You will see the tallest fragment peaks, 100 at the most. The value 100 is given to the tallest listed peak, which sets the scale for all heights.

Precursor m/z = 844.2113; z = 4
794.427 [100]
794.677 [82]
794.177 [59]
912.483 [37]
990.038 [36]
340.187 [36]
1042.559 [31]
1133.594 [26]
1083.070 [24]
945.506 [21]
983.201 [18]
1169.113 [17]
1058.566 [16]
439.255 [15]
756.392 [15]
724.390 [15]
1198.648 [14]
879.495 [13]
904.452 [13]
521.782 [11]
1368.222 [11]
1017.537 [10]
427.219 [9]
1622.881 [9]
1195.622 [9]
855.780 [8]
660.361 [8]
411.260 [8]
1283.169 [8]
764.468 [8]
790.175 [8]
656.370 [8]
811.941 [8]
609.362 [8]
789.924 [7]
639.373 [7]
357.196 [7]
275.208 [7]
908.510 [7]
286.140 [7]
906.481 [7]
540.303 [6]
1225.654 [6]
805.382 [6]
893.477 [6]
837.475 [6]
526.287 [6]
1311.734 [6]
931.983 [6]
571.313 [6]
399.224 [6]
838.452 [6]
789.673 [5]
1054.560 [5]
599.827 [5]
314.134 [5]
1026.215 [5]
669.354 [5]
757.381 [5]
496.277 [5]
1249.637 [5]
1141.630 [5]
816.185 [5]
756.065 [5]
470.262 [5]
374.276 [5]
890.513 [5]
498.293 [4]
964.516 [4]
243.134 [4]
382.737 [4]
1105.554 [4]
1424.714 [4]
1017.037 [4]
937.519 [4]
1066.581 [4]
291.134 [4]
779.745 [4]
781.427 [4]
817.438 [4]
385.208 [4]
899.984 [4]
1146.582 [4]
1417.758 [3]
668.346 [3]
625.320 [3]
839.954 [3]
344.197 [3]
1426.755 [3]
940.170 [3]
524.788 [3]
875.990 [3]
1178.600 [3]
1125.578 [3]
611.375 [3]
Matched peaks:
275.21,y2
374.28,y3
764.47,y6
382.74,y6^2
879.50,y7
1042.56,y8
521.78,y8^2
1141.63,y9
571.31,y9^2
1198.65,y10
599.83,y10^2
1311.73,y11
656.37,y11^2
1426.76,y12
1622.88,y14
811.94,y14^2
875.99,y15^2
990.04,y17^2
660.36,y17^3
1054.56,y18^2
1083.07,y19^2
1133.59,y20^2
756.07,y20^3
1169.11,y21^2
779.75,y21^3
1225.65,y22^2
817.44,y22^3
1283.17,y23^2
855.78,y23^3
893.48,y24^3
1368.22,y25^2
912.48,y25^3
1417.76,y26^2
945.51,y26^3
983.20,y27^3
1026.22,y28^3
1058.57,y29^3
794.18,y29^4
427.22,b4
540.30,b5
639.37,b6
399.22,a4
611.38,a6
839.95,parent-NH3^4
243.13,EL internal
286.14,GLD internal
314.13,SPE internal
340.19,PEL internal
357.20,PMK internal
385.21,VGLD internal
439.26,PELV internal
496.28,PELVG internal
609.36,PELVGL internal
668.35,PMKPVD internal
794.43,y29^4 13C
794.68,y29^4 13C2
Rank 1: LSPELVGLDLATGEPMKPVDLGVYDNYIVKK [99%]
Mods: none | Elemental formula: C154H249N35O47S | Bond coverage: 24 of 30 | Source protein: Chaperonin containing TCP1 subunit 6 (CCT6, Q9VXQ5) | Measured neutral mass: 3372.816 Da

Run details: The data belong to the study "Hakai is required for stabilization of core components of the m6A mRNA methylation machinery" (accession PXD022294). Biological source: Drosophila melanogaster. Protein cleavage by trypsin. MS/MS on Q Exactive Plus, fragmentation by HCD.